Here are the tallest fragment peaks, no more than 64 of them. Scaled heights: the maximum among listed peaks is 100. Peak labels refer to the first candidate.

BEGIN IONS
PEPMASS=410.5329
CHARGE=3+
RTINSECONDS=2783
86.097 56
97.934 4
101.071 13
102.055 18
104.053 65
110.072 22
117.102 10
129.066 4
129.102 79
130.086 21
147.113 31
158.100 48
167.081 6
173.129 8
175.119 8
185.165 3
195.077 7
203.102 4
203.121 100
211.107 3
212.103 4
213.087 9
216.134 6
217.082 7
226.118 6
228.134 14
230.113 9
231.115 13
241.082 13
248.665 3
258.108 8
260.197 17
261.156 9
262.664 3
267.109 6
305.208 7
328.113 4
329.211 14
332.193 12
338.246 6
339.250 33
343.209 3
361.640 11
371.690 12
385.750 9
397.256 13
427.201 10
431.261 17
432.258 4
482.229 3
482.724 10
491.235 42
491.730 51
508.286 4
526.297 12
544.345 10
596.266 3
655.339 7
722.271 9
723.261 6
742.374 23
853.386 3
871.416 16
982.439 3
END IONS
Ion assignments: [(147.113, "y1 +K"), (260.197, "y2 +L"), (397.256, "y3 +H"), (526.297, "y4 +E"), (655.339, "y5 +E"), (742.374, "y6 +S"), (371.690, "y6 2+"), (871.416, "y7 +E"), (231.115, "b2 +MV"), (129.102, "y1-H2O"), (130.086, "y1-NH3"), (508.286, "y4-H2O"), (982.439, "y8-NH3"), (491.235, "y8-H2O 2+"), (491.730, "y8-NH3 2+"), (203.121, "a2"), (217.082, "internal ES"), (228.134, "internal VQ"), (230.113, "internal QE-CO"), (258.108, "internal QE"), (267.109, "internal EH"), (86.097, "L/I immonium"), (101.071, "Q immonium"), (102.055, "E immonium"), (104.053, "M immonium"), (110.072, "H immonium")]
Suggested sequence: MVQESEEHLK
Assignment confidence: 0.99
Formula: C51H84N14O19S
Calculated mass: 1228.5758 Da
Precursor mass error: +0.9 ppm
Protein match: nucleoside-diphosphate kinase (NEMVEDRAFT_v1g115087, A7SE67)
Position in protein: 52-61
Species: Nematostella vectensis

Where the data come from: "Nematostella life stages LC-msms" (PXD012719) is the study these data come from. Source species: Nematostella vectensis. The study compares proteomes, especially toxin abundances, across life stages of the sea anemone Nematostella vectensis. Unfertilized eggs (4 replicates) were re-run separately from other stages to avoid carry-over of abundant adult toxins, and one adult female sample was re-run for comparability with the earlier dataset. Proteins were digested with trypsin. Instrument used: Q Exactive. Fragmentation used: HCD.